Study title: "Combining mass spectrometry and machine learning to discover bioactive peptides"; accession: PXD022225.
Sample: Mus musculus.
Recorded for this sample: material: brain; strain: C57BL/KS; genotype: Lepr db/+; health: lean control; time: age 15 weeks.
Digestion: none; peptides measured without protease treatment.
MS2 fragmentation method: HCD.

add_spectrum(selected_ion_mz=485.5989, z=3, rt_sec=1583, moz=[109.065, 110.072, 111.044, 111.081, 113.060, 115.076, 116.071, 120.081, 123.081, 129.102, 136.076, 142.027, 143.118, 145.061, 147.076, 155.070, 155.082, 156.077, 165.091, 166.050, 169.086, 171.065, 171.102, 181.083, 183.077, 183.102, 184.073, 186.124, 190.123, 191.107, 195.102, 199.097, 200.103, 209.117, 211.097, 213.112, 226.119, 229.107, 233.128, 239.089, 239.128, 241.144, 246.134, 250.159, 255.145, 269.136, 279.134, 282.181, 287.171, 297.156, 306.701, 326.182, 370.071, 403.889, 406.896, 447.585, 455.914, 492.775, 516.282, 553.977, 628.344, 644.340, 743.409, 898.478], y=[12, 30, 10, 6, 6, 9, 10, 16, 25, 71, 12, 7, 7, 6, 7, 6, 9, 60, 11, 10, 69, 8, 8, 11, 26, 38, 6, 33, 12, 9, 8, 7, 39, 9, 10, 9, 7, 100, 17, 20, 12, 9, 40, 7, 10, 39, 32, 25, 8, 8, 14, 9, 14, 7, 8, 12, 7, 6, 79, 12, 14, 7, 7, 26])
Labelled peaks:
m/z 156.077: y1
m/z 255.145: y2
m/z 326.182: y3
m/z 898.478: y8
m/z 628.344: y12++
m/z 200.103: b2
m/z 183.077: b2-NH3
m/z 110.072: H immonium
m/z 136.076: Y immonium
Peptide matches: {"AQATGKPAQYIAVH": 0.90}
Chemical formula: C65H103N19O19 | Precursor mass error: +4.9 ppm | Matched intensity: 19% | Bond coverage: 5 of 13 | Protein: Macrophage migration inhibitory factor (Mif, P34884) | Protein positions: 28-41 | Protein's organism: Mus musculus | Measured neutral mass: 1453.775 Da | Order taken from the database: A1-Q2, A3-K6, P7-I11